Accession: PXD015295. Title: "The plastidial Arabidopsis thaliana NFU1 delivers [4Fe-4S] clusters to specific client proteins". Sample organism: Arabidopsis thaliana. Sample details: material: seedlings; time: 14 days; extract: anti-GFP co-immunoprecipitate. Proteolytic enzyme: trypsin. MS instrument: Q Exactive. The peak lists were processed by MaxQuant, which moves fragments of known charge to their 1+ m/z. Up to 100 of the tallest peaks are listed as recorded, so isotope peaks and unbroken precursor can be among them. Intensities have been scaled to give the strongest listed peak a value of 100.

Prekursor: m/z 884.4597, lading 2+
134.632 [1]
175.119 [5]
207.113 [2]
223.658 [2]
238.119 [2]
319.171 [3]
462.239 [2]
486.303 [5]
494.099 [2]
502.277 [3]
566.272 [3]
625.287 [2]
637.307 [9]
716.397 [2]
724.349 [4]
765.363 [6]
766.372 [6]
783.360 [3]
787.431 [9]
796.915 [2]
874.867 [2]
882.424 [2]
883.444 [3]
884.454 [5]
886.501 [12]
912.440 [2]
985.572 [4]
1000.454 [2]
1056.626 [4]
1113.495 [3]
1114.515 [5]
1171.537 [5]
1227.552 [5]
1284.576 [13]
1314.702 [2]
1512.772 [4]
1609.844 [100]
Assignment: ASPPTEEAVVATEPLTR (secure)
PTMs: none | Chemical formula: C76H126N20O28 | Calculated mass: 1766.9050 Da | Share of listed intensity explained: 64% | Order not fixed by the main ion series: A1-S2, P4-T5, T12-E13, P14-T16
Fragment ions:
175.12  y1
486.30  y4
716.40  y6
787.43  y7
886.50  y8
985.57  y9
1056.63  y10
1314.70  y12
1512.77  y14
1609.84  y15
783.36  b8
882.42  b9
796.92  y15-17^2
238.12  b3-18
625.29  internal-PPTEEA